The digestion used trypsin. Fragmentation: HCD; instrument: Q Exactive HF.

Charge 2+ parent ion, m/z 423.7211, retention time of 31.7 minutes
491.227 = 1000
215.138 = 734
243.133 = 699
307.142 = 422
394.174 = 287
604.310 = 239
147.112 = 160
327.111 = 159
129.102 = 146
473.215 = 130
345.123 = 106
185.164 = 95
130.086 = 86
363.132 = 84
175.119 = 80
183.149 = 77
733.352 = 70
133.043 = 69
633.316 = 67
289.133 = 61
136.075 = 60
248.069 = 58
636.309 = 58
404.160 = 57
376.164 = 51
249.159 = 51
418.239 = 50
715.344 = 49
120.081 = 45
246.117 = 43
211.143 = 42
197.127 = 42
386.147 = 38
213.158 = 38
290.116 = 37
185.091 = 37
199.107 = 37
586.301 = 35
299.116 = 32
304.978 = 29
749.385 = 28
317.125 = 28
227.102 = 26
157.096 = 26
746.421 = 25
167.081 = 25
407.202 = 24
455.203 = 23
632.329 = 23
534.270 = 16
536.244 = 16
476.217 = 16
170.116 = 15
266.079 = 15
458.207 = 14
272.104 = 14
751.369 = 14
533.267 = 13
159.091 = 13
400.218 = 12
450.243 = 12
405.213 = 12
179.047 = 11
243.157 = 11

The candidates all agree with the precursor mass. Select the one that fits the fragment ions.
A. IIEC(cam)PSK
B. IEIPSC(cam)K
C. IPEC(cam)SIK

Option B: IEIPSC(cam)K. Matched b and y ions per candidate: 4 for A, 8 for B and 4 for C.

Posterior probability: 0.99
Ions assigned: y1-18 (129.10), y1-17 (130.09), imm(C(cam)) (133.04), y1 (147.11), PS-28 internal (157.10), PS-18 internal (167.08), IP-28 internal (183.15), PS internal (185.09), IP internal (211.14), a2 (215.14), b2 (243.13), y4^2 (246.12), SC(cam) internal (248.07), y2-18 (289.13), y2-17 (290.12), y2 (307.14), PSC(cam)-18 internal (327.11), PSC(cam) internal (345.12), y3-18 (376.16), y3 (394.17), IPSC(cam) internal (458.21), y4-18 (473.22), y4 (491.23), y5-18 (586.30), y5 (604.31), y6-18 (715.34), y6 (733.35)